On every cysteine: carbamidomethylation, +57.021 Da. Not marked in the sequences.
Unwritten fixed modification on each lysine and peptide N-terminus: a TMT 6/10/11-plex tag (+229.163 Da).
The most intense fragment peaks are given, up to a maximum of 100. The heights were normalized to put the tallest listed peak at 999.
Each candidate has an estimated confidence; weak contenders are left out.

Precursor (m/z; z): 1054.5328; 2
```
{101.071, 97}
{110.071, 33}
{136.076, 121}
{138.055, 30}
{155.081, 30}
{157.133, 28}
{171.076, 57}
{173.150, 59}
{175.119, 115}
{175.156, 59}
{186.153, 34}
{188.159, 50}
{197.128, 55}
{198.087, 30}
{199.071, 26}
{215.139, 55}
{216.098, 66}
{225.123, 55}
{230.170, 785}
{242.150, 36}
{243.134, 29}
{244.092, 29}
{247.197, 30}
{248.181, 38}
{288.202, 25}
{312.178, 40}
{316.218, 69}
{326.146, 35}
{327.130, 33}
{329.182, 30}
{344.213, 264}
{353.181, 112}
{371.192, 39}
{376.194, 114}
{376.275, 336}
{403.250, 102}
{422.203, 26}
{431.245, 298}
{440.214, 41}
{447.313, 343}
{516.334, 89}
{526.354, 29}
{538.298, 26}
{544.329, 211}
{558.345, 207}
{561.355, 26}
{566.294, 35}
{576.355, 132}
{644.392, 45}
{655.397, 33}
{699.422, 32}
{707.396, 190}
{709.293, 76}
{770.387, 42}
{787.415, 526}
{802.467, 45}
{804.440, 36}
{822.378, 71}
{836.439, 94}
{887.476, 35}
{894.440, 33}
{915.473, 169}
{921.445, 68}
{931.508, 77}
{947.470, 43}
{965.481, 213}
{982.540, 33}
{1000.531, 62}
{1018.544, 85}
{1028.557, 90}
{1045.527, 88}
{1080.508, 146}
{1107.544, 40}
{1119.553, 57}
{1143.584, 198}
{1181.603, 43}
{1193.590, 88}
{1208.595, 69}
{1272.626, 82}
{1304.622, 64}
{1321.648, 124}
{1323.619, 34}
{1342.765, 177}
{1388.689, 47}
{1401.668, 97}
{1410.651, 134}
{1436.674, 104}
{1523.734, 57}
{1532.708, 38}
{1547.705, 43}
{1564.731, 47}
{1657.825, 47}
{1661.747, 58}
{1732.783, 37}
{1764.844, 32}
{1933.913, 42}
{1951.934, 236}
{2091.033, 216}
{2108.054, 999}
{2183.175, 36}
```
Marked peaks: y1 376.28, y2 447.31, y3 576.36, y4 707.40, y5 836.44, y6 965.48, y7 1080.51, y8 1193.59, y9 1321.65, y10 1436.67, y11 1564.73, y13 1764.84, b1 344.21, b2 431.25, b3 544.33, b5 787.42, b6 915.47, b7 1028.56, b8 1143.58, b9 1272.63, b10 1401.67, b11 1532.71, b12 1661.75, b13 1732.78, y3-H2O 558.35, y6-H2O 947.47, y9-NH3 1304.62, y11-NH3 1547.71, b5-NH3 770.39, a1 316.22, a2 403.25, a3 516.33, a6 887.48, prec-H2O(2+) 1045.53, prec 2108.05, int. QD-CO 216.10, int. LQ 242.15, int. QD 244.09, int. SLQ 329.18, Imm-Q 101.07, cleaved tag 230.17
Interpretation: NSLQDQLDEEMEAK
Confidence in the match: 99%
Modifications: only the fixed ones; Theoretical neutral mass: 2107.0509 Da; Intensity explained: 66%; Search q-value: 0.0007; Taxon: Homo sapiens; Order taken from the database: none

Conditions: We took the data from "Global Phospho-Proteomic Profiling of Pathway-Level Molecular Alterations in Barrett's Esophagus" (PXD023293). In terms of species, the sample is from Homo sapiens. Recorded for this sample: material: esophageal biopsy; multiplexed: Barrett's esophagus, paired adjacent normal and non-Barrett's control biopsies. Digestion enzyme: trypsin. MS used: Q Exactive HF-X. Processing: isotope clusters collapsed and converted to charge 1; other peaks left as measured.